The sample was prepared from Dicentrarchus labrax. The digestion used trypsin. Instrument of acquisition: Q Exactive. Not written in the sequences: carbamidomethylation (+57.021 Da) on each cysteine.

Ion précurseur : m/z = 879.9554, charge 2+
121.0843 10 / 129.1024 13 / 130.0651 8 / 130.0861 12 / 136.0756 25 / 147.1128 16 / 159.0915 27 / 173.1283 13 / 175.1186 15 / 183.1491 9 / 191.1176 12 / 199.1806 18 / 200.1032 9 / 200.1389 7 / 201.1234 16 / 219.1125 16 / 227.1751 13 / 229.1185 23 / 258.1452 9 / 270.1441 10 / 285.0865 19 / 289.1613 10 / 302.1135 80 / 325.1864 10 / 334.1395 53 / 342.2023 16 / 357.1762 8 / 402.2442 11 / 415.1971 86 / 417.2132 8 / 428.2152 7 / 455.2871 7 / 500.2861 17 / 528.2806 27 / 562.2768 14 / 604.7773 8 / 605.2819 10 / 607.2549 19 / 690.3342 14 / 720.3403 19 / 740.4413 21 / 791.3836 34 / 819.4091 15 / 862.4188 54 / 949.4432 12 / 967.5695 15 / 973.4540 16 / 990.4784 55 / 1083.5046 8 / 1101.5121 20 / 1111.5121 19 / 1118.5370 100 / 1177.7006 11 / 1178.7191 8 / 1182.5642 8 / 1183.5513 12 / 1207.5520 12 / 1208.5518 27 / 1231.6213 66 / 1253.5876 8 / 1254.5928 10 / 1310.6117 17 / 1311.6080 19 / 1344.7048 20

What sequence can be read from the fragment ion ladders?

A precursor at m/z 879.9554 with charge 2+ means a neutral mass of 1757.896 Da.

With water plus a proton (19.018) as the starting point, the y ladder from the C-terminus reads:
y1 175.1186: +156.1008 = R
y2 289.1613: +114.0427 = N
y3 402.2442: +113.0829 = L/I
y4 562.2768: +160.0326 = C(+57.02)
y5 690.3342: +128.0574 = Q
y6 791.3836: +101.0494 = T
y7 862.4188: +71.0352 = A
y8 990.4784: +128.0596 = Q
y9 1118.5370: +128.0586 = Q
y10 1231.6213: +113.0843 = L/I
y11 1344.7048: +113.0835 = L/I
What remains between the final y ion and the whole peptide (MH+)? 414.20 = a stretch that the mass alone does not identify

b ladder (N-terminus first), start = proton (1.007):
b2 302.1135: +301.1062 = possibly D + W
b3 415.1971: +113.0836 = L/I
b4 528.2806: +113.0835 = L/I

Result: (301.1062 Da)LLLQQATQCLNR, incomplete where a mass is shown. Each L may be isoleucine.

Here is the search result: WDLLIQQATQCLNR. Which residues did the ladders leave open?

WD accounts for the 301.1062 gap (calc. 301.106).
Total: 1757.888 Da calculated, 1757.896 Da from the precursor.

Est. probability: 99%
Assignments: 1118.5370 -> y9, 415.1971 -> b3, 302.1135 -> b2, 1231.6213 -> y10, 990.4784 -> y8, 862.4188 -> y7, 791.3836 -> y6, 528.2806 -> b4, 159.0915 -> W immonium, 229.1185 -> int. DL, 1101.5121 -> y9-NH3, 1344.7048 -> y11, 199.1806 -> int. LL-CO, 500.2861 -> a4, 201.1234 -> int. DL-CO, 342.2023 -> int. DLL, 973.4540 -> y8-NH3, 175.1186 -> y1, 562.2768 -> y4, 690.3342 -> y5, 227.1751 -> int. LL, 402.2442 -> y3, 289.1613 -> y2, 200.1032 -> int. QA, 455.2871 -> int. DLLI
Likely interfering peptide: FADLGAAYEVLSDEEK, charge 2, m/z 878.92; its peaks: 147.1128 -> y1, 219.1125 -> b2, 334.1395 -> b3, 607.2549 -> y5, 720.3403 -> y6, 819.4091 -> y7, 1111.5121 -> y9, 1253.5876 -> y11, 1310.6117 -> y12